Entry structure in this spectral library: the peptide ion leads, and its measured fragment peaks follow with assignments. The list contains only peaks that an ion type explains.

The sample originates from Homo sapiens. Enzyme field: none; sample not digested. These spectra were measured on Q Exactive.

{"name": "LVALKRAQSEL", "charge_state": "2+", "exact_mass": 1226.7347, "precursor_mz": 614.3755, "mass": [1227.7419,1015.5876,1114.6589,185.1649,944.5510,831.4667,1096.6416,213.1595,284.1965,703.3727,880.5749,997.5797,967.5990,813.4550,217.0818,1068.6559,998.5686,243.1339,1079.6155,949.5940,681.4752,752.5107], "I": [999,718,260,172,157,148,116,110,81,66,46,35,23,23,21,19,19,16,15,13,12,11], "ion": ["p","y9","y10","a2","y8","y7","b10","b2","b3","y6","b8","y9-H2O","b9","y7-H2O","internal SE","a10","y9-NH3","y2-H2O","b10-NH3","b9-H2O","b6","b7"]}
Assignment confidence: high

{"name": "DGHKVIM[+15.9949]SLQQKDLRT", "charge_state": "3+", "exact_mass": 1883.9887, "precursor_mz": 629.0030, "mass": [389.2503,1575.8918,1496.7466,1447.7904,1769.9762,1712.9381,888.4923,760.4288,1511.8789,310.1136,1125.5596,1284.7224,1348.7122,632.3694,504.2783,537.2729,1381.7255,438.2059,442.7153,740.3628,509.2802], "I": [999,881,687,637,626,586,447,349,329,304,249,227,222,183,160,141,138,136,103,84,84], "ion": ["y3","y13","b13","y12","y15","y14","y7","y6","y13-CH4SO","b3","b10","y11-CH4SO","y11","y5","y4","b5","b12","b4","b8 2+","b13-NH3 2+","a5"]}
Assignment confidence: high

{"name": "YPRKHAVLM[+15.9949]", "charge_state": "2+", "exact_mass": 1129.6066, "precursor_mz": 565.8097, "mass": [1130.6135,965.5674,852.4827,937.5752,824.4875,279.1373,753.4132,166.0534,682.3787,725.4203,545.3203,689.4208,136.0759,215.1389,664.3674,586.3009,834.4724,903.5520,948.5435,378.2061,950.5269,474.2811,332.6870,654.3870], "I": [999,490,409,248,241,154,116,114,49,40,40,38,26,24,20,17,16,15,14,12,11,10,10,10], "ion": ["p","b8","b7","a8","a7","y2","b6","y1","b5","a6","b4","internal PRKHAV","Imm-Y","y2-CH4SO","b5-H2O","y5","b7-H2O","y8-CH4SO","b8-NH3","y3","y8-NH3","b8-H2O 2+","b5-H2O 2+","a5"]}
Assignment confidence: high

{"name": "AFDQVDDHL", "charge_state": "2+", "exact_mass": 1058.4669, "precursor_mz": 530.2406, "mass": [841.3746,132.1017,191.1176,499.2135,598.2835,709.3149,269.1609,219.1128], "I": [999,910,726,247,236,199,155,146], "ion": ["y7","y1","a2","y4","y5","y6-NH3","y2","b2"]}
Assignment confidence: high